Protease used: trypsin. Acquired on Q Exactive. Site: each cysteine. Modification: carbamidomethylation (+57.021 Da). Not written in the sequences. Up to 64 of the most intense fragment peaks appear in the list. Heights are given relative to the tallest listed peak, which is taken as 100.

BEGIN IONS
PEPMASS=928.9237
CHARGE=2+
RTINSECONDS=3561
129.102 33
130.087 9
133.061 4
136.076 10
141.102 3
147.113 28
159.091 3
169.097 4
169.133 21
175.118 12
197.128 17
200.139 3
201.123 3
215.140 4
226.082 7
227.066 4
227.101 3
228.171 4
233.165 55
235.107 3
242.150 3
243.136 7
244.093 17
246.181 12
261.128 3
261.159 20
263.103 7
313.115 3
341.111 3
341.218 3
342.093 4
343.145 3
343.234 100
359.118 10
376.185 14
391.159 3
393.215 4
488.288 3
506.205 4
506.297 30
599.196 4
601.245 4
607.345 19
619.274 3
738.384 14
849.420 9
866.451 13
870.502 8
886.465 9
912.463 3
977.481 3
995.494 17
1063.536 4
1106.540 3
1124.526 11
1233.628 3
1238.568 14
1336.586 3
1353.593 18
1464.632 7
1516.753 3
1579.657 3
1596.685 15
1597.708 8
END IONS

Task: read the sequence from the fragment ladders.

Precursor neutral mass is 1855.833 Da (m/z 928.9237, charge state 2+).

y-ion ladder, read starting at the C-terminus, from H2O plus a proton (19.018):
y1 147.113: +128.095 = K
y2 246.181: +99.068 = V
y3 343.234: +97.053 = P
y4 506.297: +163.063 = Y
y5 607.345: +101.048 = T
y6 738.384: +131.039 = M
y7 866.451: +128.067 = Q
y8 995.494: +129.043 = E
y9 1124.526: +129.032 = E
y10 1238.568: +114.042 = N
y11 1353.593: +115.025 = D
y13 1596.685: +243.092 = possibly D + Q, or E + N, or G + W
Difference between MH+ and the last y ion: 260.16 = possibly F + L/I

Beginning at a proton (1.007), read the b ions from the N-terminus:
b2 261.159: +260.152 = possibly F + L/I
b3 376.185: +115.026 = D
b5 619.274: +243.089 = possibly D + Q, or E + N, or G + W

Joining the ladders at b 376.185 and y 1353.593: 128.07 = Q

Partial sequence: [260.152 Da]DQDNEEQMTYPVK.

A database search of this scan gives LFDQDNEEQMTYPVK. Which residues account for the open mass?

260.152: LF, 260.152 by calculation
Whole peptide: calculated 1855.830 Da, measured 1855.833.

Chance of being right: 99%
Peak identities: [(129.102, "y1-18"), (130.087, "y1-17"), (136.076, "immonium Y"), (147.113, "y1"), (169.133, "int. PV-28"), (197.128, "int. PV"), (228.171, "y2-18"), (233.165, "a2"), (235.107, "int. FD-28"), (244.093, "int. DQ"), (246.181, "y2"), (261.159, "b2"), (263.103, "int. FD"), (343.234, "y3"), (359.118, "int. DQD"), (376.185, "b3"), (391.159, "int. FDQ"), (488.288, "y4-18"), (506.297, "y4"), (607.345, "y5"), (619.274, "b5"), (738.384, "y6"), (849.420, "y7-17"), (866.451, "y7"), (977.481, "y8-18"), (995.494, "y8"), (1124.526, "y9"), (1238.568, "y10"), (1336.586, "y11-17"), (1353.593, "y11"), (1464.632, "y12-17"), (1579.657, "y13-17"), (1596.685, "y13")]